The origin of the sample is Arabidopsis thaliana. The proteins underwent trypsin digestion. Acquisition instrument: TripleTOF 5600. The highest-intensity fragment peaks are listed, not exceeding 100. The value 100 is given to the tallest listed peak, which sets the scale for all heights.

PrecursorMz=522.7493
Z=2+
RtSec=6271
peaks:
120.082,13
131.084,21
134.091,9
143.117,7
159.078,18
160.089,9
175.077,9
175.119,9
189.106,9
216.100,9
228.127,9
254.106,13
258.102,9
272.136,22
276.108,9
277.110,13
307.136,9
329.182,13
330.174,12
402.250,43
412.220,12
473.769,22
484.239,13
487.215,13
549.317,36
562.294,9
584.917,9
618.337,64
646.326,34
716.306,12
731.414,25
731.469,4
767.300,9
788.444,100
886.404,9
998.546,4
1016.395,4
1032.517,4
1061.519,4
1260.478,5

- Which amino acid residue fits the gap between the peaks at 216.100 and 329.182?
  They sit 113.082 apart, and that matches leucine or isoleucine (L/I) (residue mass 113.084).

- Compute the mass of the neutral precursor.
  Neutral mass: 1043.484 Da; formula: (m/z − 1.00728) × 2.

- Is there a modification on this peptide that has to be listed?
  Yes. Modification(s): phosphorylation on S5.

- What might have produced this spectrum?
  SAGLS[Phospho]FLNR (98%)

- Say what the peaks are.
  175.119  y1
402.250  y3
549.317  y4
716.306  y5
886.404  y7
159.078  b2
216.100  b3
329.182  b4
272.136  y2-NH3
618.337  y5-H3PO4
731.414  y6-H3PO4
788.444  y7-H3PO4
120.082  imm. F

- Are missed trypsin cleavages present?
  None were missed.

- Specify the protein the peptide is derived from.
  Myosin-17 (XI-K, F4K5J1), residues 1230 to 1238 (shared; other genes: 3).

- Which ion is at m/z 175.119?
  The peak at m/z 175.119 comes from y1, that is, the last residue (R), charge 1+.